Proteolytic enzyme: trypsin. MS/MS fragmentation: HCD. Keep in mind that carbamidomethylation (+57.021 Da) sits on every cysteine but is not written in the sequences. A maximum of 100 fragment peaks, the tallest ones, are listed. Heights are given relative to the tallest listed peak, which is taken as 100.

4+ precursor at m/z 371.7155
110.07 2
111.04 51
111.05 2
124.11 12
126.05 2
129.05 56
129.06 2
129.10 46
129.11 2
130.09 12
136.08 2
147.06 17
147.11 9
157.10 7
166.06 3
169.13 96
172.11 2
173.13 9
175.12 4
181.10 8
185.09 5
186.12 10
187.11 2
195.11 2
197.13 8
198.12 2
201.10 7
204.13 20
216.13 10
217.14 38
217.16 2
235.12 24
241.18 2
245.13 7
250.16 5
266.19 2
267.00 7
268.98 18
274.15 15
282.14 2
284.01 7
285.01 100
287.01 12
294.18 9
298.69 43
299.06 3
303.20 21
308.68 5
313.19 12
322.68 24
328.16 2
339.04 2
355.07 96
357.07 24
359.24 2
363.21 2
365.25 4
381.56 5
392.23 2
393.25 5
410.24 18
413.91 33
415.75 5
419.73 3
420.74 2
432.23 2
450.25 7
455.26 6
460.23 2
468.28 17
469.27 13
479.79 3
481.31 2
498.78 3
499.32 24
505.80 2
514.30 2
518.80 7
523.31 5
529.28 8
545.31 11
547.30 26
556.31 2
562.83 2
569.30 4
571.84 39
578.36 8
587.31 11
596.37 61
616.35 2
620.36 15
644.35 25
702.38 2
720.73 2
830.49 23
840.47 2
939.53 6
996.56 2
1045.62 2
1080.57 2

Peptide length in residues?
Residue count: 14.

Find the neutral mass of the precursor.
The m/z less the proton mass (1.00728), all multiplied by 4, is 1482.833 Da.

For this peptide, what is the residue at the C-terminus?
Lysine [K].

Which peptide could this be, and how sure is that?
IMPPSKPHPPVVGK [0.99]

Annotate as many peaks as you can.
110.07 immonium H
129.10 y(1)-H2O
130.09 y(1)-NH3
147.11 y(1)
186.12 y(2)-H2O
187.11 y(2)-NH3
204.13 y(2)
217.14 a(2)
245.13 b(2)
250.16 y(5) 2+
282.14 int(PPS)
294.18 int(PPV)
298.69 y(6) 2+
303.20 y(3)
313.19 int(PSK)
363.21 int(KPH)
381.56 y(11) 3+
393.25 int(PPVV)
410.24 int(PPSK)
413.91 y(12) 3+
415.75 y(8) 2+
479.79 y(9) 2+
499.32 y(5)
514.30 y(10)-H2O 2+
523.31 y(10) 2+
547.30 int(PSKPH)
562.83 y(11)-H2O 2+
571.84 y(11) 2+
596.37 y(6)
620.36 y(12) 2+
644.35 int(PPSKPH)
830.49 y(8)

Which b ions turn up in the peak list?
b2.